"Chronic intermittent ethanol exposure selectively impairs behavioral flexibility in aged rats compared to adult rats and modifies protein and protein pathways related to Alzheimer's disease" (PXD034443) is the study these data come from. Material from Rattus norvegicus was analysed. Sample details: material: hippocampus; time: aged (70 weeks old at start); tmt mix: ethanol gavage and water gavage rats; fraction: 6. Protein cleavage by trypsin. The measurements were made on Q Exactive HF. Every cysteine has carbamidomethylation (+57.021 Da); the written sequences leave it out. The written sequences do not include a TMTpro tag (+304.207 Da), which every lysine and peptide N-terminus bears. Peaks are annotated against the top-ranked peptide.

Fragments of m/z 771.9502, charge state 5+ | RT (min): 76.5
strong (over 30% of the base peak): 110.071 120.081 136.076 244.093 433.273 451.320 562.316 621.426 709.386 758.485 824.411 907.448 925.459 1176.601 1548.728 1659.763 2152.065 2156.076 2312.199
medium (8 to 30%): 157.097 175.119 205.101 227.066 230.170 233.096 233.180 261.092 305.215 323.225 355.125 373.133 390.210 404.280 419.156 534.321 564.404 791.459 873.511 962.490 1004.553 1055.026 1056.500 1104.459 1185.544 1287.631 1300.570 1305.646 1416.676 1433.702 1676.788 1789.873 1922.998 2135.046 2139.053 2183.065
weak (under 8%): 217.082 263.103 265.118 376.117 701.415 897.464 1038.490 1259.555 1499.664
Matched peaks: 451.320 = y1 +K, 564.404 = y2 +L, 621.426 = y3 +G, 758.485 = y4 +H, 873.511 = y5 +D, 1004.553 = y6 +M, 1176.601 = y8 +GD, 1305.646 = y9 +E, 1433.702 = y10 +Q, 1548.728 = y11 +D, 1676.788 = y12 +Q, 1789.873 = y13 +L, 433.273 = b1 +Q, 562.316 = b2 +E, 709.386 = b3 +F, 824.411 = b4 +D, 925.459 = b5 +T, 1056.500 = b6 +M, 1185.544 = b7 +E, 1300.570 = b8 +D, 1499.664 = b10 +QA, 1287.631 = y9-H2O, 1416.676 = y10-NH3, 1659.763 = y12-NH3, 907.448 = b5-H2O, 1038.490 = b6-H2O, 534.321 = a2, 897.464 = a5, 205.101 = internal TM-CO, 217.082 = internal DT, 233.096 = internal TM, 244.093 = internal DQ, 261.092 = internal ME, 263.103 = internal FD, 265.118 = internal YT, 355.125 = internal EDQ-H2O, 373.133 = internal EDQ, 376.117 = internal MED, 110.071 = immonium H, 120.081 = immonium F, 136.076 = immonium Y, 305.215 = whole tag
Assignment: QEFDTMEDQAGDYTMLQDQEGDMDHGLK
P(correct): 99%
Molecular formula: C149[13C]14H249N37[15N]4O60S3 | Calculated mass: 3854.7207 Da | Mass error: -1.6 ppm | Share of listed intensity explained: 71% | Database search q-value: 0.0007 | Precursor neutral mass: 3854.715 Da | Residues the ladder does not order: Q9-A10, G11-M15, G21-D22